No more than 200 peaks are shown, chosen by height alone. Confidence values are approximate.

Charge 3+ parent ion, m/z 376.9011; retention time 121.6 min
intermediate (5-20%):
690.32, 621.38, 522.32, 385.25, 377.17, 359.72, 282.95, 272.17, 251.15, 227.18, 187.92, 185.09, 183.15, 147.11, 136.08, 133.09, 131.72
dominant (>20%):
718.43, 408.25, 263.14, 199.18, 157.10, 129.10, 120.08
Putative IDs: {"LISPPVHLPR": 0.99}
Modified residues: none
Backbone bonds with an ion: 7 of 9
From protein: Neuropilin-2 (NRP2, O60462)
Residues: 702-711
Taxon: Homo sapiens
Measured neutral mass: 1127.681 Da
Stretches of unproven order: P9-R10
Labelled peaks: 272.17 y2; 385.25 y3; 522.32 y4; 621.38 y5; 718.43 y6; 359.72 y6++; 408.25 y7++; 227.18 b2; 199.18 a2; 157.10 int(SP-CO); 185.09 int(SP); 251.15 int(HL)

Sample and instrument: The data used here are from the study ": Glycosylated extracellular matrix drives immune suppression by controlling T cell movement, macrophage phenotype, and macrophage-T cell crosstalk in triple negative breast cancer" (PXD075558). Taxonomy: Homo sapiens. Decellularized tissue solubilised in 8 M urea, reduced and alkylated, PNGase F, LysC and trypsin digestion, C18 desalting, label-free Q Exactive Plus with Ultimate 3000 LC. The proteins were cleaved with trypsin.